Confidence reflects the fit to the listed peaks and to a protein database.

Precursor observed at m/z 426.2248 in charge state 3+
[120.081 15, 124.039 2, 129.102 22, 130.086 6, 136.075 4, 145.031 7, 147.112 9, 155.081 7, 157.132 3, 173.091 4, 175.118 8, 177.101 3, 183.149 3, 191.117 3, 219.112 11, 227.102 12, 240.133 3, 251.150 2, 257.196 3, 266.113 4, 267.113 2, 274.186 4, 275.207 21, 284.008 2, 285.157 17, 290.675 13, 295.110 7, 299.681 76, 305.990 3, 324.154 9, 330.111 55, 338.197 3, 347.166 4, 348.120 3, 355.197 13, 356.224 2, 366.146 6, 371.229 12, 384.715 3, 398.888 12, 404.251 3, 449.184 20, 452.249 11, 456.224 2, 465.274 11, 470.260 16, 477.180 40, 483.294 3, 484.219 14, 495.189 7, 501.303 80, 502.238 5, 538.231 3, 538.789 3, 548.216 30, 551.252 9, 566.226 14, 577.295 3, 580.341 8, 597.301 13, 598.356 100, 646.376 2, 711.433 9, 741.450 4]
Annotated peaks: 598.356 is y5+, 501.303 is y4+, 299.681 is y5++, 330.111 is b3-H2O+, 477.180 is b4-H2O+, 548.216 is b5-H2O+, 129.102 is y1-H2O+, 275.207 is y2+, 120.081 is imm F, 566.226 is b5+, 290.675 is y5-H2O++, 355.197 is internal PEK, 227.102 is internal PE, 219.112 is internal FA, 452.249 is internal PPEK, 465.274 is y8++, 324.154 is internal PPE, 711.433 is y6+, 147.112 is y1+, 580.341 is y5-H2O+, 495.189 is b4+, 295.110 is internal M(ox)F, 366.146 is internal AM(ox)F, 130.086 is y1-NH3+, 173.091 is a2+, 404.251 is y3+, 348.120 is b3+, 191.117 is internal FA-CO, 483.294 is y4-H2O+, 538.789 is y9++, 538.231 is a5+, 257.196 is y2-H2O+, 267.113 is internal M(ox)F-CO, 251.150 is y4++, 356.224 is y6++
Candidates, best first:
  EAM(ox)FALPPEKK | 99%
Modifications: oxidation on M3
Molecular formula: C58H93N13O17S
Calculated monoisotopic mass: 1275.6533 Da
Precursor mass error: -0.6 ppm
Matched intensity: 76%
Bonds covered: 9 of 10
Organism: Homo sapiens
Observed mass: 1275.653 Da
Order taken from the database: E1-A2

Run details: Sample species: Homo sapiens. The digest was prepared with trypsin. These are HCD spectra.